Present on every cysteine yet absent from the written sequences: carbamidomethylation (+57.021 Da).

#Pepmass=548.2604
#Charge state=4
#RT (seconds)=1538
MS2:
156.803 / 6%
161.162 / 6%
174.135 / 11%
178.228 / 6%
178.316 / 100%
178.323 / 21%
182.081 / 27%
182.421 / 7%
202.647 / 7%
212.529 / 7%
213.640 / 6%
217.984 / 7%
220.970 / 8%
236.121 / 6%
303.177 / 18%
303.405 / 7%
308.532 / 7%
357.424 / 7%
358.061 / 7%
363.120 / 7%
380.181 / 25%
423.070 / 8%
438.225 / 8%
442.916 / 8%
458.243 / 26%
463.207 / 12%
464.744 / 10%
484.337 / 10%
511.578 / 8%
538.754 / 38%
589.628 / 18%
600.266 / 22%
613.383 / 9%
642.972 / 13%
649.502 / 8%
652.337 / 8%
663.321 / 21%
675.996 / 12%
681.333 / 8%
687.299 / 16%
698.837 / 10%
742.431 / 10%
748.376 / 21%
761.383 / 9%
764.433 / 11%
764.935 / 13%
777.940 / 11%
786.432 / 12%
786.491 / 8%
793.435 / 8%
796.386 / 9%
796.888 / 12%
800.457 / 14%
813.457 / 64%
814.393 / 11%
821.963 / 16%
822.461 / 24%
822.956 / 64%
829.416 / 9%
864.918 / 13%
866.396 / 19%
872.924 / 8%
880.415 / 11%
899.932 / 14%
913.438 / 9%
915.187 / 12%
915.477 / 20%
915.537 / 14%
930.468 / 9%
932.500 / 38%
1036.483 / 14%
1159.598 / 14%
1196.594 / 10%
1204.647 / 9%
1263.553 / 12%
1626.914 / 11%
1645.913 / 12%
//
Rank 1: RECHSKLDPQGAVRDCVY
Est. probability: 0.99
Modifications: only the fixed ones
Formula: C90H144N30O30S2
Calculated monoisotopic mass: 2189.0106 Da
Explained intensity: 25%
Bonds covered: 12 of 17
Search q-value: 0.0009
Source protein: IgGFc-binding protein (FCGBP, Q9Y6R7)
Location: 1076-1093
Order not fixed by the main ion series: K6-L7, D8-G11, R14-D15
What each peak is: y1 182.081; c4 600.266; c13++ 748.376; c11++ 663.321; z7 866.396; c2 303.177; c15+++ 589.628; c5 687.299; c16+++ 642.972; z15++ 864.918; c3 463.207; z11 1263.553; z14++ isotope 796.888; c17+++ 675.996; c1 174.135; c7++ 464.744; c12++ 698.837; z14++ 796.386; y15++ 872.924

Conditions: The sample analysed here came from Homo sapiens. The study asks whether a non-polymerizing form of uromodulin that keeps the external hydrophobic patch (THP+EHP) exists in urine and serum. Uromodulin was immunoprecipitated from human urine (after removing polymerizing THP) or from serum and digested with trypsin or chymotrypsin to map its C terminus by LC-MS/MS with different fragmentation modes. Sample conditions: method: Orbitrap Fusion Lumos, chymotrypsin digest, EThcD. The proteins were cleaved with chymotrypsin. The peptide ions were fragmented by EThcD.